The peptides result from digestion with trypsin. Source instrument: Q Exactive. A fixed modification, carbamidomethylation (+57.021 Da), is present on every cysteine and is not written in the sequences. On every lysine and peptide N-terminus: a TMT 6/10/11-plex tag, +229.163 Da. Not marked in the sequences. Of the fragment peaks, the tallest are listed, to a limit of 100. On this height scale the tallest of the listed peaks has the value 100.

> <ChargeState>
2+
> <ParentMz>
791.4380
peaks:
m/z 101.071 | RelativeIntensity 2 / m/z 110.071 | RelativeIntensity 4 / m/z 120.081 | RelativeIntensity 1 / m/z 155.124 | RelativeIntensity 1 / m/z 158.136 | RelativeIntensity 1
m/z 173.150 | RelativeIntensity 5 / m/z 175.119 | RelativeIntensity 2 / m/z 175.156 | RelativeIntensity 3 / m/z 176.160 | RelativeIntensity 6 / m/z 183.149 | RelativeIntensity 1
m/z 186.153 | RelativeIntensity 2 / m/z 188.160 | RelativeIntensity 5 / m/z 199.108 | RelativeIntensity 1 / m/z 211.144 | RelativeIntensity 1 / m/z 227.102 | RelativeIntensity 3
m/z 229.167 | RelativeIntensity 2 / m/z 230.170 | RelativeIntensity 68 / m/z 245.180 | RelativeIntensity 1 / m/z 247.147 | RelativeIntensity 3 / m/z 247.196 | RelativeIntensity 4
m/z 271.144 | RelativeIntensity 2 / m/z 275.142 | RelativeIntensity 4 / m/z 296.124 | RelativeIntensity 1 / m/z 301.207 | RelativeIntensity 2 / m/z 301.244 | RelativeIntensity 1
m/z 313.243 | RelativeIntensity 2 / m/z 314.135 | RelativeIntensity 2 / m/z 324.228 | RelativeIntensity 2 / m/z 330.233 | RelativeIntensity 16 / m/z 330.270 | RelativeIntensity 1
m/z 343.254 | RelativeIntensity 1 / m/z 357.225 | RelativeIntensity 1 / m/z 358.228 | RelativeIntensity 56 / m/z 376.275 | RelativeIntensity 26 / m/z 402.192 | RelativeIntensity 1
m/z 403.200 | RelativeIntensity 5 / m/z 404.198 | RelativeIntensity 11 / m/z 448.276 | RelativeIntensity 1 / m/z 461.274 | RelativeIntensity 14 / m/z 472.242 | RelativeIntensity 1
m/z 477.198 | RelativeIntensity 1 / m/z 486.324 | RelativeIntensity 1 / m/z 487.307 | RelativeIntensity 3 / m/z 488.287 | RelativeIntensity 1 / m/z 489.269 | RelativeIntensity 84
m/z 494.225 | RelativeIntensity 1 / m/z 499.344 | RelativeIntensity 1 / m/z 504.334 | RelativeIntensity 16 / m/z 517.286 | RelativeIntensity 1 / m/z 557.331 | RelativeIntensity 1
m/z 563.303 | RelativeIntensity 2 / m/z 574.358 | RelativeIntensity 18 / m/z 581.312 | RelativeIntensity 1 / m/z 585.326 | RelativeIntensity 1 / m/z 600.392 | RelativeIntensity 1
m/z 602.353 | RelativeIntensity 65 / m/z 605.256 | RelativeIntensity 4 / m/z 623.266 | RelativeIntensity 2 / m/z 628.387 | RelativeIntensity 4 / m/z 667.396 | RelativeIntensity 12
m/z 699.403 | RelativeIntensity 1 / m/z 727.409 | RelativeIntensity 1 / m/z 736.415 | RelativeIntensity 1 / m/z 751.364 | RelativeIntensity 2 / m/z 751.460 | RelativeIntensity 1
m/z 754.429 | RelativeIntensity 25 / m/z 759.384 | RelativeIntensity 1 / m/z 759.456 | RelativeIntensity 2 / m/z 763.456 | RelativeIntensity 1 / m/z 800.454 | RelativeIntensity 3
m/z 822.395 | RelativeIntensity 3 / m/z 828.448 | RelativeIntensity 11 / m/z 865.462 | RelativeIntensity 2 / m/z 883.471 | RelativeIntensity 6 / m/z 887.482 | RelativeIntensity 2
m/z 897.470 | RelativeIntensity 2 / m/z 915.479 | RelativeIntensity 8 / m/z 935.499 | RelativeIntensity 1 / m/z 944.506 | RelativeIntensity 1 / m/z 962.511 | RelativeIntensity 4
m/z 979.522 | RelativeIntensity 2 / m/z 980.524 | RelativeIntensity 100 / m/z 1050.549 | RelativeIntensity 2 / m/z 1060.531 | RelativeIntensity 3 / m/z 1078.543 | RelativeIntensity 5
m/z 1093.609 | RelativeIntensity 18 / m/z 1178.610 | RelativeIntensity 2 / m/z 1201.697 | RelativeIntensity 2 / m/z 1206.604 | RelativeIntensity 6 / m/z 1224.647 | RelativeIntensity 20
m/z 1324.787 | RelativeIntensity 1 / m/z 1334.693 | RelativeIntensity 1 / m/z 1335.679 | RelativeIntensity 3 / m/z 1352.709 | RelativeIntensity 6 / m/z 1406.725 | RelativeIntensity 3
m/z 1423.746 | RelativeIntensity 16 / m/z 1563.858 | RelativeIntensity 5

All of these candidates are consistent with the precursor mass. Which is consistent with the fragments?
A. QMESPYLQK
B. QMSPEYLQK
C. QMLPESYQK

Selected: C, QMLPESYQK.

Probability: 0.99
Interpreted peaks: y6 = 980.524, b2 = 489.269, tag ion = 230.170, b3 = 602.353, b1 = 358.228, y1 = 376.275, y4 = 754.429, y8 = 1224.647, a3 = 574.358, y7 = 1093.609, a1 = 330.233, y2 = 504.334, a2 = 461.274, y3 = 667.396, b5 = 828.448, b6 = 915.479, y5 = 883.471, b8 = 1206.604, b7 = 1078.543, y6-18 = 962.511, internal PESYQ = 605.256, y2-17 = 487.307, a5 = 800.454, internal PE = 227.102, b7-18 = 1060.531, a7 = 1050.549, internal PES = 314.135, y5-18 = 865.462, a8 = 1178.610, a6 = 887.482, Imm-Q = 101.071, b6-18 = 897.470, internal LP = 211.144, y4-18 = 736.415, b3-17 = 585.326, internal PES-18 = 296.124, y2-18 = 486.324, internal LP-28 = 183.149, internal PE-28 = 199.108, b2-17 = 472.242, b4 = 699.403, internal PESY = 477.198